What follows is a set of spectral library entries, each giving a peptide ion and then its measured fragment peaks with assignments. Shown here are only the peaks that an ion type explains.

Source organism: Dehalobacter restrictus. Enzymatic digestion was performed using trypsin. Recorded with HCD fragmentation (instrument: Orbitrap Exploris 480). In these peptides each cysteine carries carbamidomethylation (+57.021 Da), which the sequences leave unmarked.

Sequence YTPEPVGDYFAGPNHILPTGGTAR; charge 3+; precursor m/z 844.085
110.071 10 imm H
136.076 27 imm Y
169.133 30 int. PV-CO
175.119 8 y1
197.128 14 int. PV
199.108 63 int. TP
227.103 71 int. PE
237.124 37 a2
265.119 16 b2
324.155 6 int. PEP
369.177 17 int. PVGD
645.849 15 y13^2+
659.346 92 y7
679.307 6 int. PVGDYF
754.901 12 y15^2+
755.404 12 y8-NH3
772.430 58 y8
836.433 23 y16^2+
885.516 21 y9
893.947 7 y17^2+
922.457 52 y18^2+
971.992 17 y19^2+
1012.009 11 y20-NH3^2+
1020.518 100 y20^2+
1022.574 9 y10
1133.566 15 y22^2+
1233.670 14 y12
1290.691 23 y13
1361.728 14 y14
1508.793 6 y15
Certainty: 0.99